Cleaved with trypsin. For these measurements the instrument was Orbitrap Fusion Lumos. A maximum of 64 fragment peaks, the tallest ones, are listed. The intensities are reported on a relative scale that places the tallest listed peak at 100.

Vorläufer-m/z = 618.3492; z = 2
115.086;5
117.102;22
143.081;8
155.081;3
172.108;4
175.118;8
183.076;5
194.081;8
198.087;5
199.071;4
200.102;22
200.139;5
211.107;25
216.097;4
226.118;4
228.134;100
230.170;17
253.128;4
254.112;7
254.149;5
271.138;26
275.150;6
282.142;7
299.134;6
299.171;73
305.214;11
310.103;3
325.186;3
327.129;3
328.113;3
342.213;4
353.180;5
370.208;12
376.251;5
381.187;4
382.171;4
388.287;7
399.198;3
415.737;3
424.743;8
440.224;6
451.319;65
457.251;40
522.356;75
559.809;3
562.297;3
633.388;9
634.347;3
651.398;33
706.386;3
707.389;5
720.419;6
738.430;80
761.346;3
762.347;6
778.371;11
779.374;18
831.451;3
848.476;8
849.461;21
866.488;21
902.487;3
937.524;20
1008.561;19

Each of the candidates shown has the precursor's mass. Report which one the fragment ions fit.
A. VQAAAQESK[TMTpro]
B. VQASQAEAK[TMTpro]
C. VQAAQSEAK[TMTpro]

C = VQAAQSEAK[TMTpro]. How many b and y ions match? 7 for A, 7 for B and 10 for C.

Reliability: 99%
Assignments:
internal-AA-CO 115.086
internal-AA 143.081
internal-QA-CO 172.108
internal-QS-H2O 198.087
internal-QA 200.102
a2 200.139
b2-NH3 211.107
internal-QS 216.097
b2 228.134
internal-QAA 271.138
b3-NH3 282.142
b3 299.171
tag ion 305.214
a4 342.213
b4-NH3 353.180
b4 370.208
internal-QAAQ 399.198
y5-H2O^2+ 424.743
y1 451.319
y2 522.356
y8-H2O^2+ 559.809
y3-H2O 633.388
y3 651.398
y4-H2O 720.419
y4 738.430
y5-H2O 848.476
y5-NH3 849.461
y5 866.488
y6 937.524
y7 1008.561